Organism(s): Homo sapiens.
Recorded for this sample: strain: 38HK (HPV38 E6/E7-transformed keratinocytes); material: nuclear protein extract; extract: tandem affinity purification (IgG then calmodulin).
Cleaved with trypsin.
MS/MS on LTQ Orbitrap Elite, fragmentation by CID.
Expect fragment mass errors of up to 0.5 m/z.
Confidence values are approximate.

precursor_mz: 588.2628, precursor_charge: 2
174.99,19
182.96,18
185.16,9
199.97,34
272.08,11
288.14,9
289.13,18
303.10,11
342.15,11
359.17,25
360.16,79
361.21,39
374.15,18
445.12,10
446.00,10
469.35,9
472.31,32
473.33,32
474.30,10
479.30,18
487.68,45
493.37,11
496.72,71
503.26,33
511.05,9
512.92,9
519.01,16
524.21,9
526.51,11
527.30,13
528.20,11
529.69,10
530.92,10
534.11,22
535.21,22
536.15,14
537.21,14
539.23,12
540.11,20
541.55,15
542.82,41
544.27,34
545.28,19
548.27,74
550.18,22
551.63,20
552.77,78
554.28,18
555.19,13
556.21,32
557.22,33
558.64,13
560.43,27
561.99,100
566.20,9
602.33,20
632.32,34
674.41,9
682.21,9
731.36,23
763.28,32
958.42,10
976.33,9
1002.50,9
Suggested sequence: EAC[+57.0215]IPC[+57.0215]GPGSK (prob. 0.90)
Chemical formula: C47H78N14O17S2
Bond coverage: 2 of 10
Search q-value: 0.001
Protein's organism: Homo sapiens
Order taken from the database: E1-P5, G7-K11
Labelled peaks: b2-18 182.96, y6(2+) 303.10, y5 445.12, b6 731.36, y9-17 958.42